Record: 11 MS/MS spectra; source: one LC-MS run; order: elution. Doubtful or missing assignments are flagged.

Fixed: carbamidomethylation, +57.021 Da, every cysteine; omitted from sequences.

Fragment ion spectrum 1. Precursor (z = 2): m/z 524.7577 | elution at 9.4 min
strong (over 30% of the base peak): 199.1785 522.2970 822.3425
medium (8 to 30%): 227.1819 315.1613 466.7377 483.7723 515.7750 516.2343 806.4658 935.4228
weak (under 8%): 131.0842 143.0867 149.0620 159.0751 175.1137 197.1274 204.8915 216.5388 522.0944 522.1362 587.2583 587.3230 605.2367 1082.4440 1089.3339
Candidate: none found
Neutral mass: 1047.501 Da

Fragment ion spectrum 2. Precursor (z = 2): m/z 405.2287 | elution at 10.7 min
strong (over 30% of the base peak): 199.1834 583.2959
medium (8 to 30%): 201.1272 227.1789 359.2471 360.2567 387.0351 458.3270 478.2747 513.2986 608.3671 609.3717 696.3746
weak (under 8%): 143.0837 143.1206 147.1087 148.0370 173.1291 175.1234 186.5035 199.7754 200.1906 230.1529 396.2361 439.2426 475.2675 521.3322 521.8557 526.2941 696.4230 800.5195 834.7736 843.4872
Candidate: unknown
Neutral mass: 808.443 Da

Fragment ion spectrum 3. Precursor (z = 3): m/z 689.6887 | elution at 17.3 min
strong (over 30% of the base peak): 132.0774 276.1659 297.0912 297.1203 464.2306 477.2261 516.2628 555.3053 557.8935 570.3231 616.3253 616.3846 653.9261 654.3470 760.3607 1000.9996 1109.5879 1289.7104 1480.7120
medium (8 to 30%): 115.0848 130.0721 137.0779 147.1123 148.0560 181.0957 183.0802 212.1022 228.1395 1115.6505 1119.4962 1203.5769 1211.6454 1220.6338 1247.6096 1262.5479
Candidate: NQYAPSVPTPSVQQPQTPK - 60%
Neutral mass: 2066.044 Da
Fragment assignments: y1+ at 147.1123, y5+ at 570.3231, y10+ at 1109.5879, y10++ at 555.3053, y12++ at 654.3470, b7+ at 760.3607, b14-NH3+ at 1480.7120

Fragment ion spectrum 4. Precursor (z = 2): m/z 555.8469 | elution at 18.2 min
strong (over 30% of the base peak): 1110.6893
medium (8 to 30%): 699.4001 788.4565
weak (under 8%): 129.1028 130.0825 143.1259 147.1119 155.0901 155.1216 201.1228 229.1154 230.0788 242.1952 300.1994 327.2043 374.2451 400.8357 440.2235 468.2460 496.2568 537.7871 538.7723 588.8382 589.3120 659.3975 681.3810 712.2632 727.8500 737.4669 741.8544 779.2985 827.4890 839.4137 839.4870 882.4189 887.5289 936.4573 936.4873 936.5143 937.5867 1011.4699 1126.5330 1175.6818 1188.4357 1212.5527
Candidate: GLIKPLDNLK - 65%
Neutral mass: 1109.679 Da
Fragment assignments: y1+ at 147.1119, y3+ at 374.2451, y6+ at 699.4001, y7+ at 827.4890, b7+ at 737.4669, y1-H2O+ at 129.1028, y6-H2O+ at 681.3810, p+ at 1110.6893

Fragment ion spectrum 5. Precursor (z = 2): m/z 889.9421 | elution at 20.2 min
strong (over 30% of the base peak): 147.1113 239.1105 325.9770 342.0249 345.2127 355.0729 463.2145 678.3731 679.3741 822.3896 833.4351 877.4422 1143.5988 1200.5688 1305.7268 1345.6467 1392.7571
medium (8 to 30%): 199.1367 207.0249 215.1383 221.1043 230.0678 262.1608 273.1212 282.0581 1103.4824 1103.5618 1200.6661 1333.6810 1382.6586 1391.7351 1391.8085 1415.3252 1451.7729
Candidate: SANDSPSESIIVYAPTK - 60%
Neutral mass: 1777.870 Da
Fragment assignments: y1+ at 147.1113, y3+ at 345.2127, y6+ at 678.3731, y13+ at 1391.7351, b3+ at 273.1212, b12+ at 1200.5688, b13-H2O+ at 1345.6467

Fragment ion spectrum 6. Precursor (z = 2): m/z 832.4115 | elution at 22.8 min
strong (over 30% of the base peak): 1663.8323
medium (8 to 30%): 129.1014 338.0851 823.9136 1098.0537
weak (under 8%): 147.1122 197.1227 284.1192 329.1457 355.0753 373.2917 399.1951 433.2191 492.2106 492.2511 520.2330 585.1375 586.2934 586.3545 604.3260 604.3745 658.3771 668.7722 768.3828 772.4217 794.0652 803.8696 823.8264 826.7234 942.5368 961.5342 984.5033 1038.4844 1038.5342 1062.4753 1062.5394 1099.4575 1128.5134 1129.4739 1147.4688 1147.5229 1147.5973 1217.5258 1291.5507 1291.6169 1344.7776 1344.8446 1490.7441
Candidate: not identified
Neutral mass: 1662.808 Da

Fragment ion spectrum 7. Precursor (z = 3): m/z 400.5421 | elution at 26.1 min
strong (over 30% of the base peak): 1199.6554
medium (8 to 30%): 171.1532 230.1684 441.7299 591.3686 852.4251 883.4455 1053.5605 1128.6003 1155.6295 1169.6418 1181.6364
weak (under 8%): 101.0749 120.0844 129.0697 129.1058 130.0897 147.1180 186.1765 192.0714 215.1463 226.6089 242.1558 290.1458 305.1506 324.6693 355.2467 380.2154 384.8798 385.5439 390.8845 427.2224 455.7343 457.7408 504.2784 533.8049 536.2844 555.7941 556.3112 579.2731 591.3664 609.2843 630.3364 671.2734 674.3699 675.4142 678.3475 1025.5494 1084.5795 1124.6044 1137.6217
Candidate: not identified
Neutral mass: 1198.604 Da

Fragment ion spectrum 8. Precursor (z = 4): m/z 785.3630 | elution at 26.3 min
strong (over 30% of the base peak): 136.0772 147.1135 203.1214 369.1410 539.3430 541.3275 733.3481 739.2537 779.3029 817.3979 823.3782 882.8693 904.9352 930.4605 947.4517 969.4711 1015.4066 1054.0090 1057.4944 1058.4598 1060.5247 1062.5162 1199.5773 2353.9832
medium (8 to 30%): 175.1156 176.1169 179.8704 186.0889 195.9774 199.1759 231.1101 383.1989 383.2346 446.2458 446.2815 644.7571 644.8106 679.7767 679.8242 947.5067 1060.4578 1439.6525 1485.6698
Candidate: HNDDEQYIWESNAGGKFTVTLDEVNEK - 60%
Neutral mass: 3137.423 Da
Fragment assignments: y1+ at 147.1135, y6+ at 733.3481, y8+ at 947.4517, y18++ at 969.4711, y19++ at 1062.5162, b6+ at 739.2537, b8+ at 1015.4066, y19-NH3++ at 1054.0090, imm Y at 136.0772

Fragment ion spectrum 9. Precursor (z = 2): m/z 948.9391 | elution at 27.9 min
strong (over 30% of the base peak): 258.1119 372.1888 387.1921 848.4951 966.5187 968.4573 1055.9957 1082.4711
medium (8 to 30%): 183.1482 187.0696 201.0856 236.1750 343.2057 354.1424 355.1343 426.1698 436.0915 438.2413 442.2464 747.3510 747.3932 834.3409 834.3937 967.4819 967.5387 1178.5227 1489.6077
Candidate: TVGEWELNWDTQQYK - 45%
Neutral mass: 1895.864 Da
Fragment assignments: y3+ at 438.2413, y7+ at 968.4573, y8+ at 1082.4711, b4+ at 387.1921, y11-NH3++ at 747.3510

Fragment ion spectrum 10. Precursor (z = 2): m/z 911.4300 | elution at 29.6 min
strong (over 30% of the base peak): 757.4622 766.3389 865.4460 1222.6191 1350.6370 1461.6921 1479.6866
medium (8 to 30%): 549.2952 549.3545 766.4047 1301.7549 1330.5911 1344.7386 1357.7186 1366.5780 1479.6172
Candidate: EGGVEENELVEDFVTR - 60%
Neutral mass: 1820.845 Da
Fragment assignments: y7+ at 865.4460, y11+ at 1350.6370, y12+ at 1479.6866, y12-H2O+ at 1461.6921

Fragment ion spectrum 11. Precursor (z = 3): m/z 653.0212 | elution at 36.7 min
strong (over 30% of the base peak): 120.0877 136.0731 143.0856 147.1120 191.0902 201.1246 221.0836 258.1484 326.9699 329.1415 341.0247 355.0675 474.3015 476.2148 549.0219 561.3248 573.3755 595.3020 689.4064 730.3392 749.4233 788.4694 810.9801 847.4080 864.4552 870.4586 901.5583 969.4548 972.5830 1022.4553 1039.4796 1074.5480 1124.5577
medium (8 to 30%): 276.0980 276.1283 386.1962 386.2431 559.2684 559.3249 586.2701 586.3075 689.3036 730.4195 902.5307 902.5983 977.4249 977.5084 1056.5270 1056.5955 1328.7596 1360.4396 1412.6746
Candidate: LSNVFFNYALVSQSIVR - 90%
Neutral mass: 1956.042 Da
Fragment assignments: y4+ at 474.3015, y6+ at 689.4064, y7+ at 788.4694, y8+ at 901.5583, y9+ at 972.5830, b2+ at 201.1246, b9+ at 1056.5270, y10-H2O++ at 559.3249, y15-NH3++ at 870.4586, b9-NH3+ at 1039.4796, imm Y at 136.0731

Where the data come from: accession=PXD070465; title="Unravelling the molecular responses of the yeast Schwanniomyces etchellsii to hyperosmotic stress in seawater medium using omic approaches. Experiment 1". The sample: organism: Schwanniomyces etchellsii; strain: CECT 11406; material: yeast cells. The digest was prepared with trypsin. Analysis was carried out on TripleTOF 6600+.